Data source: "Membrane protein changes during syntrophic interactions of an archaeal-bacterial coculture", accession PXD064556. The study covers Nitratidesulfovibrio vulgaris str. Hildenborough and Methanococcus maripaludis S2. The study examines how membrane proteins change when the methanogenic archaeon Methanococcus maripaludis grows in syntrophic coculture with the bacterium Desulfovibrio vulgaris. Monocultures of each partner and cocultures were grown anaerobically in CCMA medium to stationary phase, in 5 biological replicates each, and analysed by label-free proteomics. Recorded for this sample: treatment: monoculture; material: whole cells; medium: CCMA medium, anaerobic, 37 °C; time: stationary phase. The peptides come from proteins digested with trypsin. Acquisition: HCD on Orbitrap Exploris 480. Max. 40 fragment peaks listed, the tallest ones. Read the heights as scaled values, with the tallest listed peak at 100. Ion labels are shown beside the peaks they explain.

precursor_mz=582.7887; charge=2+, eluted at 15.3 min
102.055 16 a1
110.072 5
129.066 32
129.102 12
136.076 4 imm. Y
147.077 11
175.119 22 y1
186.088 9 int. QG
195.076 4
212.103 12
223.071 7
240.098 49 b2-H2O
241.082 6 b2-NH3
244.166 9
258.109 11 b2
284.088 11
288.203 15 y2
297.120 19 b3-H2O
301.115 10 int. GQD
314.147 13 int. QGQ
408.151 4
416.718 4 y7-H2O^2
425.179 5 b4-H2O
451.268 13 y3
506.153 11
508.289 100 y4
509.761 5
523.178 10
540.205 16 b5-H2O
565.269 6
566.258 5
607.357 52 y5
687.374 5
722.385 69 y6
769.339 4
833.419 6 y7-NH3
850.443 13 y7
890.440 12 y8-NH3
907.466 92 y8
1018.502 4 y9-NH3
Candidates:
1. EQGQDVGYIR (firm, 99%)
Calculated mass: 1163.5571 Da
Precursor mass error: +4.9 ppm
Intensity explained: 79%
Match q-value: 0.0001
Source protein: 2-oxoglutarate synthase subunit KorA (korA, Q6M1B3)
Residues whose order the peaks leave open: E1-Q2